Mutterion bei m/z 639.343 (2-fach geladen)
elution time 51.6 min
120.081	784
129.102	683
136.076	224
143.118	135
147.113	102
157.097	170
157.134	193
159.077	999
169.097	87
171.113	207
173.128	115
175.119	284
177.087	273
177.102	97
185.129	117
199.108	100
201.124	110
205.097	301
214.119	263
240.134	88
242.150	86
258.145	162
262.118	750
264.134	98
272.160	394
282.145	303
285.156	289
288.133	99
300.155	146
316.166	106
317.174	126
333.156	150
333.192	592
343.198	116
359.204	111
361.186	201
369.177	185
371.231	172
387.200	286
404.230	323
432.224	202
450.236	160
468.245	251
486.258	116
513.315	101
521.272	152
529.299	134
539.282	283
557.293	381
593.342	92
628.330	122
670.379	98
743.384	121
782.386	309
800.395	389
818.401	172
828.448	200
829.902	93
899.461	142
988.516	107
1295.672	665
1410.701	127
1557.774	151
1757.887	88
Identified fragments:
177.087 → y2+
205.097 → b2+
262.118 → b3+
361.186 → b4+
432.224 → b5+
818.401 → b9+
988.516 → b11+
159.077 → y2-H2O+
272.160 → y3-H2O+
343.198 → y4-H2O+
529.299 → y6-H2O+
828.448 → y9-H2O+
800.395 → b9-H2O+
899.461 → b10-H2O+
177.102 → a2+
333.192 → a4+
404.230 → a5+
214.119 → internal GGV
240.134 → internal SVA-H2O
242.150 → internal ALG
258.145 → internal SVA
282.145 → internal PTT-H2O
285.156 → internal GGVA
300.155 → internal PTT
371.231 → internal SVAL
486.258 → internal PTTSV
557.293 → internal PTTSVA
120.081 → Imm-F
Candidate sequences:
#1 FGGVAPTTSVALGT (very high, 99%)
PTMs: none | Molecular formula: C57H92N14O19 | Backbone bonds with an ion: 7 of 13 | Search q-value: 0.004 | Taxon: Candidatus Methylomirabilis | Cleavage: one end was not made by the enzyme

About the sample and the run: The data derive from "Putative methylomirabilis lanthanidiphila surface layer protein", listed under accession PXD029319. Species: Candidatus Methylomirabilis lanthanidiphila. SDS-boiled, ultracentrifuged S-layer enrichment; urea denaturation, DTT/iodoacetamide, trypsin or chymotrypsin digestion, Oasis HLB desalting; nanoLC C18 gradient, Q Exactive Plus, Top10 DDA. The digest was prepared with trypsin.